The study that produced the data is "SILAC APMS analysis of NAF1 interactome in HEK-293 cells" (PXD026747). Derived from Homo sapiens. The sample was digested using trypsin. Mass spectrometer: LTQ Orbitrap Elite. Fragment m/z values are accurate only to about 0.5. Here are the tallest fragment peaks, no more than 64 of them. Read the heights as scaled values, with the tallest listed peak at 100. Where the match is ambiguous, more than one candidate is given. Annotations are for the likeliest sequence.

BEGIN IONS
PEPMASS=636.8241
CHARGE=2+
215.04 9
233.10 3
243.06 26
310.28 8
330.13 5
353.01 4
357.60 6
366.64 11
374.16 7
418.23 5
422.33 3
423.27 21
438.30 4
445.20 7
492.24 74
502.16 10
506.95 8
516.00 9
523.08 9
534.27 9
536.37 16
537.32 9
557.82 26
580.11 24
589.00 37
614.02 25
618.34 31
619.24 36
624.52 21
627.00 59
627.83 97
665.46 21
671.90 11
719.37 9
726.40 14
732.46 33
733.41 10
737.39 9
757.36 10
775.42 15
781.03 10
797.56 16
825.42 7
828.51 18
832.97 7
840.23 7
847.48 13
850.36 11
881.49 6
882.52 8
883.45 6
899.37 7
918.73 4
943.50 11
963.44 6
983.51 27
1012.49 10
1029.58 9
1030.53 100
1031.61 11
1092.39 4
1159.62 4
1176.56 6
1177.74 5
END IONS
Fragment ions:
310.28,y2
423.27,y3
536.37,y4
665.46,y5
828.51,y6
943.50,y7
1030.53,y8
516.00,y8^2+
1159.62,y9
243.06,b2
330.13,b3
445.20,b4
737.39,b6
850.36,b7
963.44,b8
1092.39,b9
1012.49,y8-H2O
506.95,y8-H2O^2+
719.37,b6-H2O
215.04,a2
627.83,prec-H2O^2+
1031.61,y8 isotope
Sequence: LESDYEILER[Label:13C(6)]
Match confidence: 99%
Other candidates: none close
Modifications: a heavy SILAC label on R10
Elemental formula: C49[13C]6H87N13O21
Error: -0.3 ppm
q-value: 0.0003
Protein: Isoleucine--tRNA ligase, cytoplasmic (IARS1, P41252)
Protein positions: 269-278